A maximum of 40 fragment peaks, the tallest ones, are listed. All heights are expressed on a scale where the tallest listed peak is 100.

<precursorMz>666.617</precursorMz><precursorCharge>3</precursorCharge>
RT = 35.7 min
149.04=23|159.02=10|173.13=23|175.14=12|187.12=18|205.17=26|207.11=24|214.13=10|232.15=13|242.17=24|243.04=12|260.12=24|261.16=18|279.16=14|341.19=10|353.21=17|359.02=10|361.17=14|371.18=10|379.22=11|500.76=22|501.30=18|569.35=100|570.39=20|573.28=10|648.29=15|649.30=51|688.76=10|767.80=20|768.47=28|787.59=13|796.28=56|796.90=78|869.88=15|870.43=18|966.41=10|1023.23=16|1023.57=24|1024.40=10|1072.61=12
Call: N(+0.98)GSFGGTFNDC(+57.02)RDPAPER - 0.85; or none of these - 0.15
Explained intensity: 42%
Bonds covered: 8 of 17
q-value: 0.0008
From protein: A-kinase anchor protein 8 (Akap8, Q9DBR0)
Location: 163-180
Taxon: Mus musculus
Assigned peaks: 569.35 (y(5)); 796.28 (y(14) 2+); 242.17 (b(3)-H2O); 260.12 (b(3)); 173.13 (b(2)); 500.76 (y(8) 2+); 767.80 (y(13) 2+); 570.39 (y(5) iso1); 869.88 (y(15) 2+); 787.59 (y(14)-H2O 2+); 232.15 (a(3)); 175.14 (y(1)); 379.22 (a(4)); 688.76 (y(11) 2+)

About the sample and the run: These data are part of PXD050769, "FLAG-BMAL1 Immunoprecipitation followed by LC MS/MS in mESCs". Species sampled: Mus musculus. Recorded for this sample: strain: embryonic stem cells; material: nuclear extract; genotype: FLAG-BMAL1 expressing; treatment: anti-FLAG immunoprecipitation; extract: anti-FLAG pull-down, on-bead tryptic digest. Enzymatic digestion was performed using trypsin. Precursors were fragmented using HCD; instrument: LTQ Orbitrap. Fragment masses are of low resolution, good to about 0.5 m/z.